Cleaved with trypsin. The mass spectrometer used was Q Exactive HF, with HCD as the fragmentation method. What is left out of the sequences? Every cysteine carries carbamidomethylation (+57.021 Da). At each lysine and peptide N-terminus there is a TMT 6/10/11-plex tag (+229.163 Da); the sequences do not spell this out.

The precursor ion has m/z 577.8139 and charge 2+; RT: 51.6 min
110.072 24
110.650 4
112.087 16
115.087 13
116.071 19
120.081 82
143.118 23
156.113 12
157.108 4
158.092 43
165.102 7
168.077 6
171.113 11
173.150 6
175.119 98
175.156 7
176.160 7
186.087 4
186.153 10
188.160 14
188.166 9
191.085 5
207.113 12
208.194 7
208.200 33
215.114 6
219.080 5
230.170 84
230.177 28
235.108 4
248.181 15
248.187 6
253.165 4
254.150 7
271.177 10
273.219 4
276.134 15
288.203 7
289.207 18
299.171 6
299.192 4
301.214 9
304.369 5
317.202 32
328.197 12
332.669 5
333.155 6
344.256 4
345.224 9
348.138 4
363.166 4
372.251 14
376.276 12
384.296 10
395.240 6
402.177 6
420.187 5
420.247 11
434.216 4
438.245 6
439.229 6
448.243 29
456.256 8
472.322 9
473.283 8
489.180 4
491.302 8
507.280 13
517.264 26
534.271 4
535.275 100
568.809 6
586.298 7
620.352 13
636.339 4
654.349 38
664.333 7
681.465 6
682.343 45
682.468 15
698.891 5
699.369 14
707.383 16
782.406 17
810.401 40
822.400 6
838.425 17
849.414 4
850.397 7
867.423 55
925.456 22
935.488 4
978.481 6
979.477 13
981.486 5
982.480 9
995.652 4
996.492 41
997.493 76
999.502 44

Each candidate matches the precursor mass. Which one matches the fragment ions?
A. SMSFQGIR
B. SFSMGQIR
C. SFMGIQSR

Option A.

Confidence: secure
Ions assigned: 112.09 -> imm. R-NH3 | 120.08 -> imm. F | 143.12 -> int. GI-CO | 157.11 -> y1-H2O | 158.09 -> y1-NH3 | 171.11 -> int. GI | 175.12 -> y1 | 186.09 -> int. QG | 191.09 -> int. MS-CO | 207.11 -> int. SF-CO | 219.08 -> int. MS | 230.17 -> intact tag | 235.11 -> int. SF | 271.18 -> y2-NH3 | 276.13 -> int. FQ | 288.20 -> y2 | 289.21 -> a1 | 299.17 -> int. QGI | 317.20 -> b1 | 328.20 -> y3-NH3 | 333.16 -> int. FQG | 345.22 -> y3 | 363.17 -> int. SFQ | 420.19 -> int. SFQG | 420.25 -> a2 | 448.24 -> b2 | 456.26 -> y4-NH3 | 473.28 -> y4 | 507.28 -> a3 | 517.26 -> b3-H2O | 535.28 -> b3 | 568.81 -> precursor-H2O(2+) | 620.35 -> y5 | 654.35 -> a4 | 664.33 -> b4-H2O | 682.34 -> b4 | 707.38 -> y6 | 782.41 -> a5 | 810.40 -> b5 | 838.43 -> y7 | 849.41 -> b6-H2O | 850.40 -> b6-NH3 | 867.42 -> b6